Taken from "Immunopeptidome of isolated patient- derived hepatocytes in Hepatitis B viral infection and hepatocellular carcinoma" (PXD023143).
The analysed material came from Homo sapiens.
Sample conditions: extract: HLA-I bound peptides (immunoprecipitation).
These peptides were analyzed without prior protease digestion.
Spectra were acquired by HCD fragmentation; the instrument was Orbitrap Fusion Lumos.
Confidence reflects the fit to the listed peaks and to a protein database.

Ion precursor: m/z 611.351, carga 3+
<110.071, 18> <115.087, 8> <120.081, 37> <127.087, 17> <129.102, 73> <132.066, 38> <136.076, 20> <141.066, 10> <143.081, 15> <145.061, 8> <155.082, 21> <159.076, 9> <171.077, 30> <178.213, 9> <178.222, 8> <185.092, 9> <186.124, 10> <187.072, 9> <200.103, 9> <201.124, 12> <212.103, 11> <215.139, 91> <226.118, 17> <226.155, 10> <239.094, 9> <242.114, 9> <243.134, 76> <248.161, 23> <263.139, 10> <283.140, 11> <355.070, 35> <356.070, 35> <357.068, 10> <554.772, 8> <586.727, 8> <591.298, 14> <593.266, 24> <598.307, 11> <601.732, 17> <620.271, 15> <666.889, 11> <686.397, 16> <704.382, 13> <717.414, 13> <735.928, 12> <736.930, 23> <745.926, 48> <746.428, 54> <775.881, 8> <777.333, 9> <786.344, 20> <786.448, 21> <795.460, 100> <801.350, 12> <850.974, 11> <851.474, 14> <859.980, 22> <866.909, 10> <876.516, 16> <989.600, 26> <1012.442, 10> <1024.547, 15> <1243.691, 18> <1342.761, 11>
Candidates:
1. LEVGTETIIDKSKAVKT 99%
Mods: none; Calculated monoisotopic mass: 1831.0302 Da; Bond coverage: 8 of 16; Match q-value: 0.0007; Source protein: Hydroxymethylglutaryl-CoA synthase, mitochondrial (HMGCS2, P54868); Location: 127-143; Species: Homo sapiens
Peaks accounted for: [(201.124, "y4-NH3++"), (215.139, "a2"), (243.134, "b2"), (248.161, "y2"), (666.889, "y12++"), (717.414, "y13++"), (745.926, "y14++"), (746.428, "y14++ isotope"), (786.448, "y15-H2O++"), (795.460, "y15++"), (850.974, "y16-H2O++"), (851.474, "y16-NH3++"), (859.980, "y16++"), (876.516, "y8"), (989.600, "y9")]